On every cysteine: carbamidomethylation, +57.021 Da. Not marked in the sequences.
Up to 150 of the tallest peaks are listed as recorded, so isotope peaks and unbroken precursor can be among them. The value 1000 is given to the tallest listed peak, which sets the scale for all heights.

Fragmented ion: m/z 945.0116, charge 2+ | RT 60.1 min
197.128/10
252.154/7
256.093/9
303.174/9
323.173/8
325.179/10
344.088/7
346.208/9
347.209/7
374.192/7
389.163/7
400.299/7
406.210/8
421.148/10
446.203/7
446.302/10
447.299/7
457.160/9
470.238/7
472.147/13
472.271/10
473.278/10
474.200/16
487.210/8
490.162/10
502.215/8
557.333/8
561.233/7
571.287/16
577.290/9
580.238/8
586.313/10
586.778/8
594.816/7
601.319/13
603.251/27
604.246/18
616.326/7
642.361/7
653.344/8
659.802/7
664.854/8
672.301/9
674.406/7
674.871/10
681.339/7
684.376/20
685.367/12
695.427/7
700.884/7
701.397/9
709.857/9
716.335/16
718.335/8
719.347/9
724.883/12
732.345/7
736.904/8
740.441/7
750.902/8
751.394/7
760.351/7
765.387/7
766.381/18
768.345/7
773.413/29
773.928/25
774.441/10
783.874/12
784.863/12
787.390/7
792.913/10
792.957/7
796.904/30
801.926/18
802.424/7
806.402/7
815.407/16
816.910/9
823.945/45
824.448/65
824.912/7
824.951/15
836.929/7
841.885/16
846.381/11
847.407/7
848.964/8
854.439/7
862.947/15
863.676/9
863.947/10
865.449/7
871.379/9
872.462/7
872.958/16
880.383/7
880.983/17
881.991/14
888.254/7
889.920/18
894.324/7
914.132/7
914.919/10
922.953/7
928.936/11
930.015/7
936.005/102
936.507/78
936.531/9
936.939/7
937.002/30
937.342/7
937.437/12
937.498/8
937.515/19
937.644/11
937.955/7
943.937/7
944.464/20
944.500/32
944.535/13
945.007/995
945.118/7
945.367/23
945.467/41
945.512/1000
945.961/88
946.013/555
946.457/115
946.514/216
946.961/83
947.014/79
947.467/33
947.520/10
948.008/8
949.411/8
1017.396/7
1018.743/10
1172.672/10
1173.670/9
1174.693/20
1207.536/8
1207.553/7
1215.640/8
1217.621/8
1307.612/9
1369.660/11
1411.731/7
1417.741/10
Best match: EITKEDEEKIVESVLK
Estimated confidence: fairly confident, 90%
Could also be: none
Molecular formula: C82H141N19O31; Error: +2.4 ppm; Intensity explained: 30%; Bonds covered: 8 of 15; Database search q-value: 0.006; Neutral mass: 1888.009 Da; Order not shown by the fragments: E1-I2, E7-I10, V11-E12, S13-V14, L15-K16
Fragment matches: {"945.007": "prec++", "936.005": "prec-H2O++", "936.507": "prec-H2O++ isotope", "824.448": "y14++ isotope", "823.945": "y14++", "937.002": "prec-H2O++ 2nd isotope", "773.413": "y13++", "815.407": "b14++", "716.335": "b6", "824.951": "y14++ 2nd isotope", "862.947": "b15-H2O++", "601.319": "b5", "472.271": "b4", "446.302": "y4", "1417.741": "y12", "502.215": "internal KEDE", "557.333": "y5-H2O", "937.498": "prec-H2O++ 3rd isotope", "806.402": "b14-H2O++", "674.406": "y6"}

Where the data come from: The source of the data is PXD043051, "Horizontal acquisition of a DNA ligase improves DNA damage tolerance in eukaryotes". In terms of species, the sample is from Adineta vaga. Sample details: material: whole animal soluble protein extract. Proteins were digested with trypsin. Measured on timsTOF Pro.